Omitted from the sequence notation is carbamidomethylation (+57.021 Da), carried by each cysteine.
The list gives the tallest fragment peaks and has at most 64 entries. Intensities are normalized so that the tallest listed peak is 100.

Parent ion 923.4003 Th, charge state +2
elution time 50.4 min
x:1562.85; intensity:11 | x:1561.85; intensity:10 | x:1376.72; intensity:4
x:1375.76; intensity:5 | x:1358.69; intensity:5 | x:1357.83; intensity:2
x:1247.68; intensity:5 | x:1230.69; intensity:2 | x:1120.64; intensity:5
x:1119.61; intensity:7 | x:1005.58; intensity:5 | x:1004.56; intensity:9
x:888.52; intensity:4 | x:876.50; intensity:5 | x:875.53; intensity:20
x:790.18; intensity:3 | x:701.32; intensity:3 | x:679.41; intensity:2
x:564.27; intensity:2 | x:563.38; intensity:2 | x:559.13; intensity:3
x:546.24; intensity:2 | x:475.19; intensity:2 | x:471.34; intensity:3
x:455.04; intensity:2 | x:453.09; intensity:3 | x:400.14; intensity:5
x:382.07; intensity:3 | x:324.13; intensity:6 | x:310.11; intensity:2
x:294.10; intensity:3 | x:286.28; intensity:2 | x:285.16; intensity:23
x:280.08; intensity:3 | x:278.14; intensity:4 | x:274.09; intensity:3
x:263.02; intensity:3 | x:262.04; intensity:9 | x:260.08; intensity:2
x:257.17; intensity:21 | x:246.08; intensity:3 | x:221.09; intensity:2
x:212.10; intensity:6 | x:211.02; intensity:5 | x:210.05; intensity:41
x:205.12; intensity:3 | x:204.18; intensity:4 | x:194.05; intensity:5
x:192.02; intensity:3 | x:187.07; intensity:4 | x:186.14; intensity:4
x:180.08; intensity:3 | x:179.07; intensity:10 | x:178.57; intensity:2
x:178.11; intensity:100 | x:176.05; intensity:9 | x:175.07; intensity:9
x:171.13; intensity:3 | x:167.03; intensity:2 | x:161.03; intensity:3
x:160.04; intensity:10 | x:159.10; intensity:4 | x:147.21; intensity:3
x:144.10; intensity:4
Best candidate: HFWQQDEPQSSWDR
Probability correct: 0.99
Runners-up: none found
Calculated mass: 1844.7867 Da | Matched intensity: 34% | Bonds covered: 8 of 13 | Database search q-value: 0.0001 | Observed mass: 1844.786 Da
What each peak is:
- 159.10: Imm-W
- 175.07: y1
- 257.17: a2
- 285.16: b2
- 471.34: b3
- 563.38: y4
- 875.53: y7
- 876.50: y7 isotope
- 1004.56: y8
- 1005.58: y8 isotope
- 1119.61: y9
- 1120.64: y9 isotope
- 1230.69: y10-17
- 1247.68: y10
- 1357.83: y11-18
- 1358.69: y11-17
- 1375.76: y11
- 1376.72: y11 isotope
- 1561.85: y12
- 1562.85: y12 isotope

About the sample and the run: Digestion protease: trypsin. Fragmentation: HCD. Fragment m/z values are accurate only to about 0.5.